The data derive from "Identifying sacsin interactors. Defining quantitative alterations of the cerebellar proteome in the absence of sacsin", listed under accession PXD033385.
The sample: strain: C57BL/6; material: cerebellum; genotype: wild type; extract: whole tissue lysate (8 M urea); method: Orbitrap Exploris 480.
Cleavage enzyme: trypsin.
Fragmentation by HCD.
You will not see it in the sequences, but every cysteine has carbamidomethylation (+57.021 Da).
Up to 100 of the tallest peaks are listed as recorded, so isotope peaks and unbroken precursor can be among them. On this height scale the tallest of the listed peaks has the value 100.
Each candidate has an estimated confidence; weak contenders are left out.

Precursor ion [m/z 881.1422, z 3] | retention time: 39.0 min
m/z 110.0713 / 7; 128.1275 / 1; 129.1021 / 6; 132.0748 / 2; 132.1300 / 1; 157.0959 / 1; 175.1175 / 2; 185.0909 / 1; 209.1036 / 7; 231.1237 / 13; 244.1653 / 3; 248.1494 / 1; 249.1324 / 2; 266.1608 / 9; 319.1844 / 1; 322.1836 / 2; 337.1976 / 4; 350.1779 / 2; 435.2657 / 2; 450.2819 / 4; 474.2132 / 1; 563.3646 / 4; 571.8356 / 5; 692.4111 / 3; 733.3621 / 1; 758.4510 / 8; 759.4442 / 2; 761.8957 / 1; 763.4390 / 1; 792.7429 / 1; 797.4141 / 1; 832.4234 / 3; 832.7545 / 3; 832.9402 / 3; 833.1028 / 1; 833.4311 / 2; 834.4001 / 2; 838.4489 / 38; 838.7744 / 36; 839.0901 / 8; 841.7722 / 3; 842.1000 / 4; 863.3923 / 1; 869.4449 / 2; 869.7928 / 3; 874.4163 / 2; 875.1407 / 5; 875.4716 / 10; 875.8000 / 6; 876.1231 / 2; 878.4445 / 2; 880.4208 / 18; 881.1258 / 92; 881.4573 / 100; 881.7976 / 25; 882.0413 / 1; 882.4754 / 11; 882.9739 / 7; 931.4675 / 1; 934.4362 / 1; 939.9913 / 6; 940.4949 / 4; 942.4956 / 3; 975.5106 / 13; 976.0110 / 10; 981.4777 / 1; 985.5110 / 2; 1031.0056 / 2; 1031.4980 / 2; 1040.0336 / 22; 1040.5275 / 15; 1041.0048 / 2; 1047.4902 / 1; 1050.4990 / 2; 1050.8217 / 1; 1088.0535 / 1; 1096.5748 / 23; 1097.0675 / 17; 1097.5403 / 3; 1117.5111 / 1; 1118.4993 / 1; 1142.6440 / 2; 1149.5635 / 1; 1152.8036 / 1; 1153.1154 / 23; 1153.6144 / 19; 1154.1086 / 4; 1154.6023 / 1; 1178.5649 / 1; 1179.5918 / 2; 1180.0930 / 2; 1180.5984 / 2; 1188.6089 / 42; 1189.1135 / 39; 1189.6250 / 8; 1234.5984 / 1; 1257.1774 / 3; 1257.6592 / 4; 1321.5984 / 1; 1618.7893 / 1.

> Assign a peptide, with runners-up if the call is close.
KHALLEADVAAHQDRIDGITIQAR, very strong

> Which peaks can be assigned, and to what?
* 175.1175 = y1
* 758.4510 = y7
* 571.8356 = y10^2+
* 761.8957 = y13^2+
* 797.4141 = y14^2+
* 832.9402 = y15^2+
* 939.9913 = y17^2+
* 975.5106 = y18^2+
* 1040.0336 = y19^2+
* 1096.5748 = y20^2+
* 1153.1154 = y21^2+
* 1257.1774 = y23^2+
* 838.4489 = y23^3+
* 266.1608 = b2
* 337.1976 = b3
* 450.2819 = b4
* 563.3646 = b5
* 692.4111 = b6
* 763.4390 = b7
* 942.4956 = b17^2+
* 931.4675 = y17-NH3^2+
* 1088.0535 = y20-NH3^2+
* 248.1494 = b2-H2O
* 249.1324 = b2-NH3
* 319.1844 = b3-H2O
* 875.1407 = prec-H2O^3+
* 875.4716 = prec-NH3^3+
* 209.1036 = internal HA
* 110.0713 = imm H
* 875.8000 = prec-NH3^3+ isotope
* 940.4949 = y17^2+ isotope
* 976.0110 = y18^2+ isotope
* 1040.5275 = y19^2+ isotope
* 1097.0675 = y20^2+ isotope
* 1153.6144 = y21^2+ isotope
* 1154.1086 = y21^2+ 2nd isotope
* 1154.6023 = y21^2+ 3rd isotope